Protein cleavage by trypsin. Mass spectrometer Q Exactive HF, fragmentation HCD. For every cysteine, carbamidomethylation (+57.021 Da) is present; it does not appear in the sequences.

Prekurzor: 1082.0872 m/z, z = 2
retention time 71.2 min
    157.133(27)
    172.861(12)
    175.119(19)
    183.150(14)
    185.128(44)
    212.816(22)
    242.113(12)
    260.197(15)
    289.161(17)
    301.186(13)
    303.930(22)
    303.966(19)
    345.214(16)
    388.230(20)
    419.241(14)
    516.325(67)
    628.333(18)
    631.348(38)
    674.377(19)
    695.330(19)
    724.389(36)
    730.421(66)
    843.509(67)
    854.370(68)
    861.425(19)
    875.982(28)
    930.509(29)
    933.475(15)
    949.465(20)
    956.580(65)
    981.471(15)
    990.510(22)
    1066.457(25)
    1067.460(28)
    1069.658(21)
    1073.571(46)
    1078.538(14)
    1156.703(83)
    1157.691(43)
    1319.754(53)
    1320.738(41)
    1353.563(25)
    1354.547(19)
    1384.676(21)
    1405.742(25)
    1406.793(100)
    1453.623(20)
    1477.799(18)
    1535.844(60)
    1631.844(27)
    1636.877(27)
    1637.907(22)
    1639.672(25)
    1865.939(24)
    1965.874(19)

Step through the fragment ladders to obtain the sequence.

The precursor m/z of 1082.0872 at charge 2+ translates to a neutral mass of 2162.160 Da.

y ladder as read from the C-terminus, with water plus a proton (19.018) as the base:
y1 175.119: +156.101 = R
y2 289.161: +114.042 = N
y3 388.230: +99.069 = V
y4 516.325: +128.095 = K
y5 631.348: +115.023 = D
y6 730.421: +99.073 = V
y7 843.509: +113.088 = L/I
y8 956.580: +113.071 = L/I
y9 1069.658: +113.078 = L/I
y10 1156.703: +87.045 = S
y11 1319.754: +163.051 = Y
y12 1406.793: +87.039 = S
y13 1535.844: +129.051 = E
y14 1636.877: +101.033 = T
y16 1865.939: +229.062 = perhaps D + N (order unknown)
Final y -> MH+: 297.23 = residues left unassigned

The b series goes from the N-terminus, and its starting value is a proton (1.007):
b2 185.128: +184.121 = perhaps A + L/I (order unknown)
b? 628.333: +443.205 = residues left unassigned

Across the two ladders, b 185.128 to the complement of y 1865.939: 113.11 = L/I

Combined: (184.121 Da)L(229.062 Da)TESYSLLLVDKVNR. These steps give only the mass of each gap. L stands for leucine or isoleucine, which have the same mass.

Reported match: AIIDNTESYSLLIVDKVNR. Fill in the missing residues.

184.121 = AI (calculated 184.121)
229.062 = DN (calculated 229.070)
Whole peptide: calculated 2162.158 Da, measured 2162.160.

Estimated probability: 99%
Ions assigned:
a2	157.13
y1	175.12
b2	185.13
y2	289.16
y3	388.23
y4	516.33
b6	628.33
y5	631.35
y6	730.42
y7	843.51
y15^2	875.98
y16^2	933.48
y8	956.58
y9	1069.66
precursor-NH3^2	1073.57
y10	1156.70
y11	1319.75
y12	1406.79
y13	1535.84
y14	1636.88
y16	1865.94